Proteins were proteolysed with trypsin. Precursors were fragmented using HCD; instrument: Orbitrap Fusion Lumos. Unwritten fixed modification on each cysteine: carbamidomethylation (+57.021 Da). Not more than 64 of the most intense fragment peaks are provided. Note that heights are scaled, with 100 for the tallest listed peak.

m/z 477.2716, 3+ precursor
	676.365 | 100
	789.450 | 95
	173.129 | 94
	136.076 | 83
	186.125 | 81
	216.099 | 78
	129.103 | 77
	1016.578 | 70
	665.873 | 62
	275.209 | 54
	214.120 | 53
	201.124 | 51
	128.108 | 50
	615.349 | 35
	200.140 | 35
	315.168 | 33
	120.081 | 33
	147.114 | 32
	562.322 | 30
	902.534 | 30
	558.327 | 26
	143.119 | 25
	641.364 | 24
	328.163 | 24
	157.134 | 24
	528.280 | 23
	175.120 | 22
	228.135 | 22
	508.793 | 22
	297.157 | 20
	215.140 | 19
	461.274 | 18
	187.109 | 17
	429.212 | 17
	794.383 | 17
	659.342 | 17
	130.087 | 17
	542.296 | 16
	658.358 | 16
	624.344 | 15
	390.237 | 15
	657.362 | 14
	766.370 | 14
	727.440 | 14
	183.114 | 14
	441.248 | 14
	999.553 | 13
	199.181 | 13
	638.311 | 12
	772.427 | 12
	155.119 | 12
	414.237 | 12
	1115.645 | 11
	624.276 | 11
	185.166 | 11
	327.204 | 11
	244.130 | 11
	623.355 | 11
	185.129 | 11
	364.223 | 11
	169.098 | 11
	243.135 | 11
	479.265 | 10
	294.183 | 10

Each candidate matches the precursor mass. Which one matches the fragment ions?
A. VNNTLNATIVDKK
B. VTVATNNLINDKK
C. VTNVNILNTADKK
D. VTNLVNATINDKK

Candidate C.

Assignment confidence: confident
Explained peaks:
mz,ion
676.365,y6
789.450,y7
173.129,a2
186.125,internal-NV-CO
216.099,internal-TN
129.103,y1-H2O
1016.578,y9
665.873,y12++
275.209,y2
214.120,internal-NV
201.124,b2
615.349,y11++
200.140,internal-NI-CO
315.168,b3
147.114,y1
562.322,y5
902.534,y8
558.327,y10++
641.364,b6
328.163,internal-NVN
528.280,b5
228.135,internal-NI
508.793,y9++
297.157,b3-H2O
461.274,y4
187.109,y3-NH3++
429.212,internal-TNVN
659.342,y6-NH3
130.087,y1-NH3
658.358,y6-H2O
624.344,b6-NH3
390.237,y3
657.362,y12-NH3++
183.114,b2-H2O
441.248,internal-NVNI
999.553,y9-NH3
772.427,y7-NH3
414.237,b4
1115.645,y10
327.204,internal-VNI
244.130,internal-DK
623.355,b6-H2O